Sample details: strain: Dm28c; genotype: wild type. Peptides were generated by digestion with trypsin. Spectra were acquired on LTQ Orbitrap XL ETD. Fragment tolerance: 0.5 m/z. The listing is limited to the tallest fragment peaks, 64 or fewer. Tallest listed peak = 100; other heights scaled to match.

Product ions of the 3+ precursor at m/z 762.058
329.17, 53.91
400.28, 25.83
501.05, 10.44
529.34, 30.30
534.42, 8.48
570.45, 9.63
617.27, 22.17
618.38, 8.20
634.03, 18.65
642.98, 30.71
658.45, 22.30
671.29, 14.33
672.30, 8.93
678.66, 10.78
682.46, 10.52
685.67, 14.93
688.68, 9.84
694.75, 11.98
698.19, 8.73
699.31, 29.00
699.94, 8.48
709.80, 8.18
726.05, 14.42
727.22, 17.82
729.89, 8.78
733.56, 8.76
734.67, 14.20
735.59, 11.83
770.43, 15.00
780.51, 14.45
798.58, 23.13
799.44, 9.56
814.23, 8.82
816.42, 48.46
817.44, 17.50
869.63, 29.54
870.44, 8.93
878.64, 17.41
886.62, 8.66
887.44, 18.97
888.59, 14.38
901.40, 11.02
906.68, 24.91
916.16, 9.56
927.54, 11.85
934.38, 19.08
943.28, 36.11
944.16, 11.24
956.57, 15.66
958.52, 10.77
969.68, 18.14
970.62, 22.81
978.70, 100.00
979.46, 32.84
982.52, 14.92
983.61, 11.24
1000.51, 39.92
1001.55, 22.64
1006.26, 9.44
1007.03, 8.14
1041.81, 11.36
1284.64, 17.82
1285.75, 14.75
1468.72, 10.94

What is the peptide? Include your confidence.
AIAAGADTVMVGNILAGTEEAPGR (very strong)

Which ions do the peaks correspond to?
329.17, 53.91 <y3>
400.28, 25.83 <y4>
501.05, 10.44 <?>
529.34, 30.30 <y5 or b12++>
534.42, 8.48 <?>
570.45, 9.63 <b7>
617.27, 22.17 <?>
618.38, 8.20 <?>
634.03, 18.65 <b14-H2O++ or y13-H2O++>
642.98, 30.71 <y13++ or b14++>
658.45, 22.30 <y6>
671.29, 14.33 <b8>
672.30, 8.93 <?>
678.66, 10.78 <?>
682.46, 10.52 <?>
685.67, 14.93 <?>
688.68, 9.84 <?>
694.75, 11.98 <?>
698.19, 8.73 <?>
699.31, 29.00 <b15++>
699.94, 8.48 <?>
709.80, 8.18 <?>
726.05, 14.42 <b16-H2O++>
727.22, 17.82 <?>
729.89, 8.78 <?>
733.56, 8.76 <?>
734.67, 14.20 <?>
735.59, 11.83 <?>
770.43, 15.00 <b9>
780.51, 14.45 <?>
798.58, 23.13 <?>
799.44, 9.56 <?>
814.23, 8.82 <b18++>
816.42, 48.46 <y8>
817.44, 17.50 <y8 iso1>
869.63, 29.54 <b19-H2O++>
870.44, 8.93 <?>
878.64, 17.41 <b19++>
886.62, 8.66 <?>
887.44, 18.97 <y9>
888.59, 14.38 <?>
901.40, 11.02 <b10>
906.68, 24.91 <?>
916.16, 9.56 <?>
927.54, 11.85 <?>
934.38, 19.08 <?>
943.28, 36.11 <b20++>
944.16, 11.24 <?>
956.57, 15.66 <?>
958.52, 10.77 <?>
969.68, 18.14 <b21-H2O++>
970.62, 22.81 <?>
978.70, 100.00 <b21++>
979.46, 32.84 <?>
982.52, 14.92 <b11-H2O or y10-H2O>
983.61, 11.24 <?>
1000.51, 39.92 <y10 or b11>
1001.55, 22.64 <?>
1006.26, 9.44 <?>
1007.03, 8.14 <?>
1041.81, 11.36 <?>
1284.64, 17.82 <y13 or b14>
1285.75, 14.75 <?>
1468.72, 10.94 <b16>

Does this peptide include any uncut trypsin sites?
Count: 0.

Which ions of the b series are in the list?
b7, b8, b9, b10, b15, b16, b18, b19, b20 and b21.

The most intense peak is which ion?
That's b21++ at m/z 978.70, in other words the first 21 residues (AIAAGADTVMVGNILAGTEEA), charge 2+.

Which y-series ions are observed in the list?
y3, y4, y6, y8 and y9.